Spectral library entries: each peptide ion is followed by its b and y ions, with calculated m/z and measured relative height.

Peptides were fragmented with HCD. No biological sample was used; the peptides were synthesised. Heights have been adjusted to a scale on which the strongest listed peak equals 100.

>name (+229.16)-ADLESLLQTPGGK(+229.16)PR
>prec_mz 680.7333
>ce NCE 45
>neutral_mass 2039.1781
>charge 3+
m/z;Abund;label
745.393;100;b5
416.234;75;b2
658.361;75;b4
840.525;64;y6
858.477;40;b6
529.318;37;b3
301.207;21;b1
272.172;19;y2
420.766;17;y6 2+
175.119;14;y1
941.573;13;y7
971.561;13;b7
743.473;10;y5
1069.632;10;y8
1182.716;9;y9
471.290;3;y7 2+
1099.620;3;b8
1382.832;3;y11
1295.800;2;y10
629.430;1;y3
691.919;1;y11 2+
933.540;1;b14 2+
1511.874;1;y12
//

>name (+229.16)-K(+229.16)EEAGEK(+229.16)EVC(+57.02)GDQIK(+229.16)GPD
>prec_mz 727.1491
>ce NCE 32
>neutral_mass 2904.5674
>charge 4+
m/z;Abund;label
674.026;100;b12 3+
645.377;61;y4
716.712;61;b13 3+
530.310;29;b8 3+
423.260;22;b3 2+
563.333;22;b9 3+
754.407;21;b14 3+
231.098;20;y2
758.461;19;y5
873.492;19;b15 3+
288.119;18;y3
616.676;18;b10 3+
358.739;17;b2 2+
886.520;15;y6
1010.535;12;b12 2+
1074.564;11;b13 2+
892.500;9;b16 3+
551.811;8;b6 2+
794.961;8;b8 2+
1058.568;7;y8
844.495;6;b9 2+
1218.599;6;y9
294.218;5;b1 2+
458.779;5;b4 2+
635.683;5;b11 3+
1031.038;5;y15 2+
487.290;4;b5 2+
1001.547;4;y7
730.440;3;b7 2+
902.487;3;y12 2+
1095.559;3;y16 2+
1131.106;3;b14 2+
379.734;2;y5 2+
995.519;2;y14 2+
1317.667;2;y10
//

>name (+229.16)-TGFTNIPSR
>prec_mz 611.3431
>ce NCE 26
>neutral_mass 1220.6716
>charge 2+
m/z;Abund;label
863.482;100;b6
750.398;49;b5
891.468;41;y8
175.119;39;y1
359.204;32;y3
331.218;27;b1
1047.567;24;b8
535.308;14;b3
687.378;10;y6
834.447;9;y7
472.288;8;y4
586.331;8;y5
636.355;7;b4
388.239;6;b2
//

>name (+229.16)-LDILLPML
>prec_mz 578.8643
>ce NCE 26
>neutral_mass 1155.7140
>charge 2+
m/z;Abund;label
797.533;100;b5
360.195;62;y3
684.449;31;b4
263.142;6;y2
1025.627;5;b7
571.365;4;b3
132.102;3;y1
473.279;3;y4
458.281;2;b2
//

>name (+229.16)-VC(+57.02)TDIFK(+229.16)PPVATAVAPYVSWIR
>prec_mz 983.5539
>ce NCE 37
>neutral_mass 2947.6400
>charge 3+
m/z;Abund;label
661.881;100;b7 2+
1626.900;76;y15
705.344;51;b4
1333.726;34;y12
920.499;29;y7
808.468;28;b10 2+
329.239;25;b1
1015.081;24;b15 2+
1529.848;24;y14
965.496;23;b6
818.428;22;b5
930.029;22;b13 2+
979.563;22;b14 2+
813.954;21;y15 2+
991.536;21;y8
843.986;20;b11 2+
175.119;18;y1
1262.689;16;y11
710.407;15;b8 2+
1090.604;15;y9
894.510;13;b12 2+
1161.641;13;y10
1322.754;11;b7
489.269;8;b2
1122.659;7;y18 2+
1310.712;7;y21 2+
1432.795;7;y13
561.314;5;y4
590.317;5;b3
288.203;3;y2
758.934;3;b9 2+
1066.117;3;y17 2+
1145.140;3;b17 2+
//

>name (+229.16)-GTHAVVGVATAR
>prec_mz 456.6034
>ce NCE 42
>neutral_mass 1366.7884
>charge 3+
m/z;Abund;label
263.153;100;b3 2+
298.671;29;b4 2+
525.298;29;b3
388.239;28;b2
574.331;25;y6
673.399;19;y7
175.119;15;y1
596.335;10;b4
418.241;7;y4
287.192;5;b1
772.468;5;y8
517.309;4;y5
246.156;3;y2
347.204;3;y3
348.206;3;b5 2+
597.346;3;b11 2+
426.250;1;b7 2+
843.505;1;y9
//

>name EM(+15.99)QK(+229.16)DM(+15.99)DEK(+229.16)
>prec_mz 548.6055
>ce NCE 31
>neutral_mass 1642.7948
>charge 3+
m/z;Abund;label
620.345;100;y3
376.276;53;y1
505.318;44;y2
684.366;38;y7 2+
882.408;20;y5
767.381;12;y4
277.085;11;b2
384.194;9;y4 2+
381.704;3;b4 2+
439.218;3;b5 2+
441.707;3;y5 2+
405.144;2;b3
512.736;2;b6 2+
877.429;2;b5
//

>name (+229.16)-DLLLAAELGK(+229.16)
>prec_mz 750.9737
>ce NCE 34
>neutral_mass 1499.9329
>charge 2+
m/z;Abund;label
571.365;100;b3
345.197;73;b1
458.281;73;b2
684.449;67;b4
817.498;64;y6
755.486;51;b5
433.297;47;y2
746.461;46;y5
930.582;46;y7
546.381;40;y3
955.566;38;b7
826.524;30;b6
675.424;28;y4
376.276;20;y1
1043.666;19;y8
1156.750;14;y9
1068.650;13;b8
1125.672;5;b9
//

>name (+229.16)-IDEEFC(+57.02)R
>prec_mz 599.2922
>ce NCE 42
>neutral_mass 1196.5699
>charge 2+
m/z;Abund;label
175.119;100;y1
716.366;74;b4
458.281;64;b2
740.303;54;y5
587.324;49;b3
482.218;36;y3
343.254;22;b1
611.261;22;y4
855.330;15;y6
863.435;13;b5
335.150;12;y2
//

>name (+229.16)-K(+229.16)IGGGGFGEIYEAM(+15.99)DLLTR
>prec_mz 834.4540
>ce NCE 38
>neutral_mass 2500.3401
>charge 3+
m/z;Abund;label
631.369;100;b9 2+
617.362;56;y5
502.335;54;y4
566.848;41;b8 2+
175.119;29;y1
687.911;26;b10 2+
538.337;24;b7 2+
464.803;21;b6 2+
587.428;18;b1
1261.730;16;b9
294.218;10;b1 2+
436.292;10;b5 2+
389.251;7;y3
769.443;7;b11 2+
833.964;7;b12 2+
276.167;6;y2
928.598;6;b6
1132.688;6;b8
379.270;5;b3 2+
407.781;5;b4 2+
1075.666;5;b7
350.760;4;b2 2+
700.512;4;b2
871.577;4;b5
757.534;3;b3
869.482;2;b13 2+
964.477;2;y8
1374.815;2;b10
1127.540;1;y9
//

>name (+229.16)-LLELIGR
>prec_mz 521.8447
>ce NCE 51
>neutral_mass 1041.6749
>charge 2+
m/z;Abund;label
585.381;100;b3
343.254;73;b1
175.119;66;y1
456.338;65;b2
458.309;22;y4
232.140;20;y2
345.224;10;y3
698.465;8;b4
700.435;7;y6
587.351;6;y5
//

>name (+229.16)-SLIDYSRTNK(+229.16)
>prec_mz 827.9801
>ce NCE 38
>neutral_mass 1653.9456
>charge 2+
m/z;Abund;label
499.285;100;y6 2+
658.397;97;b4
997.563;76;y6
317.202;60;b1
430.286;60;b2
376.276;39;y1
591.366;26;y3
543.370;22;b3
1225.674;15;y8
821.461;14;b5
490.319;12;y2
532.801;7;b7 2+
834.500;7;y5
1338.758;7;y9
556.799;6;y7 2+
908.493;6;b6
1279.684;6;b9
613.341;4;y8 2+
//

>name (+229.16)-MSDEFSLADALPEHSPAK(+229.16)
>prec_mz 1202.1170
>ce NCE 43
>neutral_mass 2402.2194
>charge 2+
m/z;Abund;label
544.366;100;y3
563.270;84;b3
1225.561;60;b9
692.312;50;b4
631.398;45;y4
376.276;42;y1
926.413;42;b6
839.381;30;b5
994.552;26;y7
361.211;24;b1
1039.497;20;b7
1296.598;19;b10
447.313;15;y2
768.457;15;y5
1110.534;14;b8
448.243;12;b2
1409.682;8;b11
//

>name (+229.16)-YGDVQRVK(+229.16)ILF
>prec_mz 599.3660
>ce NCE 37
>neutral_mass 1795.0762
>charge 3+
m/z;Abund;label
616.408;100;y8 2+
565.282;97;b3
664.350;26;b4
702.432;16;y10 2+
702.922;12;b8 2+
749.512;11;y4
848.581;11;y5
474.759;10;b6 2+
792.409;8;b5
393.234;7;b1
166.086;4;y1
279.170;4;y2
450.255;4;b2
566.874;4;y7 2+
673.922;4;y9 2+
502.845;3;y6 2+
1047.578;3;b7
759.464;2;b9 2+
524.293;1;b7 2+
//